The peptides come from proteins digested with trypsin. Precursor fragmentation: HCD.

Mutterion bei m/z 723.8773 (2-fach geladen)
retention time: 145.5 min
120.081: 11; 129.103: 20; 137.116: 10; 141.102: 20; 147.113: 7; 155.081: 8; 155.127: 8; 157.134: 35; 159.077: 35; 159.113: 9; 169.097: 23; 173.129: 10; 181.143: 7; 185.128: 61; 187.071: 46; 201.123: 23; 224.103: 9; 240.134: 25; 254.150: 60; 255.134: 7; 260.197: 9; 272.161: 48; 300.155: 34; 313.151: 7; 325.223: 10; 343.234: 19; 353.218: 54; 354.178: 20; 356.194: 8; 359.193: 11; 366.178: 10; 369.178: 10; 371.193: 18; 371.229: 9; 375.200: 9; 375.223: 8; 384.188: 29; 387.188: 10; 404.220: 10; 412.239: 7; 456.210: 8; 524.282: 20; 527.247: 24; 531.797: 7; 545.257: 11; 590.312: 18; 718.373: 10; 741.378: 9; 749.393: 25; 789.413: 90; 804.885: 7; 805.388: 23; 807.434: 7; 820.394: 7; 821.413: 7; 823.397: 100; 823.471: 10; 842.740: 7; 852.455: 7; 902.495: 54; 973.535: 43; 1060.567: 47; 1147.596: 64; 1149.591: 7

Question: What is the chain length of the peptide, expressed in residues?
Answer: A total of 14 residues.

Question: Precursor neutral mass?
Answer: Mass (neutral) 1445.740 Da, computed as (m/z − 1.00728) × 2.

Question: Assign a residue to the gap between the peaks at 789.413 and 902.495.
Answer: The residue matching the gap of 113.082 is leucine or isoleucine (L/I), residue mass 113.084.

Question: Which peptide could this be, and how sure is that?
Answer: N(+0.98)ALSSALAQNTDLK
ID confidence: firm, 99%

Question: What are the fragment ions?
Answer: {"789.41": "y7", "1147.60": "y11", "185.13": "internal-AL", "902.50": "y8", "272.16": "a3", "1060.57": "y10", "187.07": "b2", "973.54": "y9", "157.13": "internal-AL-CO", "159.08": "a2", "300.16": "b3", "527.25": "b6-H2O", "201.12": "internal-LS", "129.10": "y1-H2O", "590.31": "y5", "359.19": "a4", "545.26": "b6", "173.13": "internal-LS-CO", "369.18": "b4-H2O", "387.19": "b4", "718.37": "y6", "260.20": "y2", "375.22": "y3", "456.21": "b5-H2O", "147.11": "y1"}

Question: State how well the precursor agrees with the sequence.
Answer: Theoretical m/z 723.8754; mass error +2.7 ppm.